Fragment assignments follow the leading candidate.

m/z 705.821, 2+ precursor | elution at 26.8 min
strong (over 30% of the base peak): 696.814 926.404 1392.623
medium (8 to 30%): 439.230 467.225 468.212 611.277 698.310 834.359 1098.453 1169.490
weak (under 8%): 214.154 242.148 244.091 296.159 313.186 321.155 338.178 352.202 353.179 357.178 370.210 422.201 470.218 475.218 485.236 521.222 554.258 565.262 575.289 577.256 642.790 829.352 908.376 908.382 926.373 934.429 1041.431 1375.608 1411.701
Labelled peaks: y2 (338.178), y3 (439.230), y4 (554.258), y5 (611.277), y6 (698.310), y7 (829.352), y8 (926.404), y9 (1041.431), y9^2+ (521.222), y10 (1098.453), y11 (1169.490), b2 (242.148), b3 (313.186), b4 (370.210), b5 (485.236), y2-NH3 (321.155), y3-NH3 (422.201), b3-NH3 (296.159), b4-H2O (352.202), b4-NH3 (353.179), b5-H2O (467.225), b5-NH3 (468.212), b6-NH3 (565.262), a2 (214.154), p-H2O^2+ (696.814), internal-AGD (244.091), internal-LAGD (357.178)
Assignment: QLAGDPMSGDTYR
Conf.: secure, 99%
Calculated mass: 1409.6245 Da | Matched intensity: 79% | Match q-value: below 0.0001 | Protein's organism: Caulobacter vibrioides

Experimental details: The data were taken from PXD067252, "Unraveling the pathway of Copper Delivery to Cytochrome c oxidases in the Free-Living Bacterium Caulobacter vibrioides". Origin (species): Caulobacter vibrioides NA1000. Conditions of this sample: strain: NA1000; material: whole cells. Protein cleavage by trypsin. For these measurements the instrument was timsTOF Pro.